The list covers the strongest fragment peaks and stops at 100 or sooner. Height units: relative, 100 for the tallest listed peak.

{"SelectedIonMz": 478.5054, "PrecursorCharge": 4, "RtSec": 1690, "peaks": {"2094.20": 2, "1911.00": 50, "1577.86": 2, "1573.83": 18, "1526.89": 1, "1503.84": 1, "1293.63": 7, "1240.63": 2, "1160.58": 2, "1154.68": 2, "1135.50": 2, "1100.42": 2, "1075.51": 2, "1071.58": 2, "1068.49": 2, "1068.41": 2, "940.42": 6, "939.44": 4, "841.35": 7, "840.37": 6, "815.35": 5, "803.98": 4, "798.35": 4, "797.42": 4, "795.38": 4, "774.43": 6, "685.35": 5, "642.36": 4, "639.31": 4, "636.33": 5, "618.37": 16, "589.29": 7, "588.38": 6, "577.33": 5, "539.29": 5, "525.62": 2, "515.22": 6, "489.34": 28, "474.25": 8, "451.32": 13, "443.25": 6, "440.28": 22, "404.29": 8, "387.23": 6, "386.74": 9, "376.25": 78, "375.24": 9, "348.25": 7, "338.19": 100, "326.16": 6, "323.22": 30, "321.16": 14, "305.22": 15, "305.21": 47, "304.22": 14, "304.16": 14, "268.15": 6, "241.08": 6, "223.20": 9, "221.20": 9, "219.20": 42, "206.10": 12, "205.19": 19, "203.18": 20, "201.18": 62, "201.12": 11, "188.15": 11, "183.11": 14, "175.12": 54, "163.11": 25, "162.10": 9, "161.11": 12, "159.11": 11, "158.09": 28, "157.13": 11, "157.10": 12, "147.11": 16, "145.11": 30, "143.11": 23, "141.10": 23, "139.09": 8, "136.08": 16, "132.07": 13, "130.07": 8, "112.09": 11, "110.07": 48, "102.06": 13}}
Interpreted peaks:
175.12 y1+
338.19 y2+
1293.63 y10+
376.25 b1+
489.34 b2+
618.37 b3+
1573.83 b11+
158.09 y1-NH3+
321.16 y2-NH3+
348.25 a1+
474.25 precursor-NH3++++
1911.00 precursor+
305.21 cleaved tag
Rank 1: [iTRAQ8plex]-AIEVGRENREDYR (0.90)
Molecular formula: C73[13C]7H131N26[15N]O27
Calculated mass: 1909.9913 Da
Precursor error: +0.6 ppm
Share of listed intensity explained: 37%
Cleavages seen: 5 of 12
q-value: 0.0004
Protein: Stress-induced-phosphoprotein 1 (STIP1, P31948)
Position in protein: 285-297
Species: Homo sapiens
Stretches of unproven order: V4-D11

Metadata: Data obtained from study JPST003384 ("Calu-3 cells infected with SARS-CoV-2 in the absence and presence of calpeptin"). Source species: Homo sapiens. Sample conditions: strain: Calu-3; material: cells. Proteins were digested with trypsin. The experiment used TripleTOF 5600 as its mass spectrometer.